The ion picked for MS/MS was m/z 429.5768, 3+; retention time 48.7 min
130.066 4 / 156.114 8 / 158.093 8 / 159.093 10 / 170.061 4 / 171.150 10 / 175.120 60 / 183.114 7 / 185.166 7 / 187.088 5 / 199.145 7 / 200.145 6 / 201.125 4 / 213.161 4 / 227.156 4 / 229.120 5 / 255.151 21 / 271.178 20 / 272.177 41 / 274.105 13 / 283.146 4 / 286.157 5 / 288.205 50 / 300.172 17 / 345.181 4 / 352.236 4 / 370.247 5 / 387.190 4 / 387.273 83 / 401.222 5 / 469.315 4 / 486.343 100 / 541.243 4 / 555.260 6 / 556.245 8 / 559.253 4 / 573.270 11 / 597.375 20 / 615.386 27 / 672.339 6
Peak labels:
- 175.120: y1 +R
- 288.205: y2 +L
- 387.273: y3 +V
- 486.343: y4 +V
- 615.386: y5 +E
- 300.172: b2 +WI
- 401.222: b3 +T
- 573.270: b5 +GD
- 672.339: b6 +V
- 158.093: y1-NH3
- 271.178: y2-NH3
- 370.247: y3-NH3
- 469.315: y4-NH3
- 597.375: y5-H2O
- 555.260: b5-H2O
- 272.177: a2
- 171.150: int(VV-CO)
- 185.166: int(VL-CO)
- 199.145: int(VV)
- 201.125: int(VE-CO)
- 213.161: int(VL)
- 229.120: int(VE)
- 274.105: int(TGD)
- 387.190: int(ITGD)
- 159.093: imm W
Possible peptides:
- WITGDVEVVLR (confidence 0.99)
Mods: none | Formula: C59H95N15O17 | Precursor mass error: +4.3 ppm | Backbone bonds with an ion: 8 of 10 | Source protein: Polyunsaturated fatty acid 5-lipoxygenase (ALOX5, P09917) | Location: 103-113 | Taxon: Homo sapiens

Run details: This sample is of Homo sapiens origin. The enzyme used for digestion was trypsin. How were the ions fragmented? By HCD.